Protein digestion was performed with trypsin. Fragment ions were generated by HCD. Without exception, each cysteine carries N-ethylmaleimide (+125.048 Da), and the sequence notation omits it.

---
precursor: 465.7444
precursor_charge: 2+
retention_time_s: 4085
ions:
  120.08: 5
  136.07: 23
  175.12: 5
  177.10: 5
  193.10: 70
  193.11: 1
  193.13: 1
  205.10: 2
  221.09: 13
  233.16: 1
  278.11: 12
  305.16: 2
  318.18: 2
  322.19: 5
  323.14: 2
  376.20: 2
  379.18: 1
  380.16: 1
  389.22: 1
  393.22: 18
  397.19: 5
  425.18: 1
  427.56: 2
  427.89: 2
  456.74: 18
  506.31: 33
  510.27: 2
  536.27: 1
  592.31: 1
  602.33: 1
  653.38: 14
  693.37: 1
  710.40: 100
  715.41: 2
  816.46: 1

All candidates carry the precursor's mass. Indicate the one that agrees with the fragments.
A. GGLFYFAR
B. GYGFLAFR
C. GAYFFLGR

The answer is GYGFLAFR, option B. Match counts for b and y ions: 3 for A, 9 for B and 1 for C.

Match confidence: near certain, 99%
Annotation: F immonium = 120.08; Y immonium = 136.07; y1 = 175.12; internal GF-28 = 177.10; a2 = 193.10; internal GF = 205.10; b2 = 221.09; b3 = 278.11; y2-17 = 305.16; internal GFL = 318.18; y2 = 322.19; y3-17 = 376.20; internal GFLA = 389.22; y3 = 393.22; a4 = 397.19; b4 = 425.18; precursor-18^2 = 456.74; y4 = 506.31; y5 = 653.38; y6-17 = 693.37; y6 = 710.40